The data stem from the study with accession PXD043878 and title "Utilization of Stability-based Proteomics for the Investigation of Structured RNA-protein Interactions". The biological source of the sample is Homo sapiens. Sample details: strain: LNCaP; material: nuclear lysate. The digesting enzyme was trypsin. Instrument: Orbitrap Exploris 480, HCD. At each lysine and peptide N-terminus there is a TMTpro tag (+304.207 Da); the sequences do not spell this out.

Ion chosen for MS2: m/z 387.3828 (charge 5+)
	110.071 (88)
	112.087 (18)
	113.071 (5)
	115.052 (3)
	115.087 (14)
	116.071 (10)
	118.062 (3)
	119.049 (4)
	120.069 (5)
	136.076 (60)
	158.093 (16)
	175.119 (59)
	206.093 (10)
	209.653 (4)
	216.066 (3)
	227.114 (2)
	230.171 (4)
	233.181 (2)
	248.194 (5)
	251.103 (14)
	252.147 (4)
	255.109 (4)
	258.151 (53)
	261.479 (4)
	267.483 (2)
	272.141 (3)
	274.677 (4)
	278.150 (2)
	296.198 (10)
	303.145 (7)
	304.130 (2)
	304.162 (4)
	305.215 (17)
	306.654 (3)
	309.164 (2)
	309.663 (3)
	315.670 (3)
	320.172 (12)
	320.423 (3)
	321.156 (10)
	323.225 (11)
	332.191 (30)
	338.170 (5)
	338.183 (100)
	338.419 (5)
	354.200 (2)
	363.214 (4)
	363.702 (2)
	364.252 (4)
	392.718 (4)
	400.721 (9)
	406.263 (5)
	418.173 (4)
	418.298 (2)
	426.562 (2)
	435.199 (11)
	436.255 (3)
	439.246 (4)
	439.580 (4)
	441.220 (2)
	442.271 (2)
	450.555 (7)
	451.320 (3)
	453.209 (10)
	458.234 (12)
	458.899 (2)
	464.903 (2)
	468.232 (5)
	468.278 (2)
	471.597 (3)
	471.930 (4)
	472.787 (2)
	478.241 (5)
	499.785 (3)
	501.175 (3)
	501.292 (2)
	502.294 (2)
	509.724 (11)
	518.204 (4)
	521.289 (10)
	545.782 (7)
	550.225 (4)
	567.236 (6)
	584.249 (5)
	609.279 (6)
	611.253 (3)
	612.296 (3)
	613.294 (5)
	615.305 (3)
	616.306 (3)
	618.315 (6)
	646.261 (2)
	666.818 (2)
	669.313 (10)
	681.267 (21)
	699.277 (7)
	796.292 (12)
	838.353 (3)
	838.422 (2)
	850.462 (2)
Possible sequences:
1. SRDHDYRDMDYR (confidence 0.99)
Modified residues: only the fixed ones
Mass error: -4.8 ppm
Cleavages seen: 9 of 11
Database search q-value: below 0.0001
Fragment annotation: 175.12 y1; 338.18 y2; 453.21 y3; 584.25 y4; 699.28 y5; 509.72 y7²⁺; 567.24 y8²⁺; 274.68 b2²⁺; 332.19 b3²⁺; 400.72 b4²⁺; 267.48 b4³⁺; 458.23 b5²⁺; 450.56 b8³⁺; 158.09 y1-NH3; 320.17 y2-H2O; 321.16 y2-NH3; 435.20 y3-H2O; 681.27 y5-H2O; 838.35 y6-NH3; 666.82 b8-NH3²⁺; 364.25 a1; 518.20 int. RDMD; 550.23 int. DYRD; 110.07 imm(H); 112.09 imm(R-NH3); 136.08 imm(Y); 305.22 intact tag